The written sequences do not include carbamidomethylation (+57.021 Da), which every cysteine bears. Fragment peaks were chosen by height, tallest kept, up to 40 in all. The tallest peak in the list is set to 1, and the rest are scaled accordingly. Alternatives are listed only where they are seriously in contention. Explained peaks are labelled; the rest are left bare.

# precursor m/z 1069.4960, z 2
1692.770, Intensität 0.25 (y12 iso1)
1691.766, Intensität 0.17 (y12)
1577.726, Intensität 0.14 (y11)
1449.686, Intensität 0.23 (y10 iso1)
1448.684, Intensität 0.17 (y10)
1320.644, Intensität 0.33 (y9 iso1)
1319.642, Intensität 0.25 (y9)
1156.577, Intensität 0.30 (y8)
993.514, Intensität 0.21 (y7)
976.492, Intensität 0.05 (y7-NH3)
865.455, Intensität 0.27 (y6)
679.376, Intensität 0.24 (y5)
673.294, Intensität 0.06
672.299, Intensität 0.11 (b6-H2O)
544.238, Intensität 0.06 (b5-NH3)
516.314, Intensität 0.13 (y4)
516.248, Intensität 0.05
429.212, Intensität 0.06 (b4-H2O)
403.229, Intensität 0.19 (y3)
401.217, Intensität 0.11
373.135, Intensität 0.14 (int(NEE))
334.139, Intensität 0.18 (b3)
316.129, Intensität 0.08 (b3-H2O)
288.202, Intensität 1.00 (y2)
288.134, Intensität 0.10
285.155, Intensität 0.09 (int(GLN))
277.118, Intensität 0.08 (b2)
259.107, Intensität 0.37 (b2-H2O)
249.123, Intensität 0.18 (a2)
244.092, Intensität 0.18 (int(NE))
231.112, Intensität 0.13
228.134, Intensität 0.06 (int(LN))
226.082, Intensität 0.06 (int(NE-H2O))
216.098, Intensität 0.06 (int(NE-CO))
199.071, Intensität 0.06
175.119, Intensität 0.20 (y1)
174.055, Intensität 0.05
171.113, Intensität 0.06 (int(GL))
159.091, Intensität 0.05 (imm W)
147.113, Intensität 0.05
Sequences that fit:
  EFGLNEEYYQWYLDLR (0.99)
Modifications: none | Elemental formula: C101H136N22O30 | Calculated mass: 2136.9793 Da | Error: -0.9 ppm | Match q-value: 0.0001 | Organism: Coprothermobacter proteolyticus | Precursor neutral mass: 2136.977 Da | Stretches of unproven order: E1-F2

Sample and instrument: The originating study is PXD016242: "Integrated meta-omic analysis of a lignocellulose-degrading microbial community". Sample conditions: organism: SEM1b microbial consortium (Ruminiclostridium thermocellum, Coprothermobacter proteolyticus, Methanothermobacter thermautotrophicus and others); material: cells from culture; medium: spruce cellulose medium; time: 18 h. Protease used: trypsin. Mass spectrometer Q Exactive, fragmentation HCD.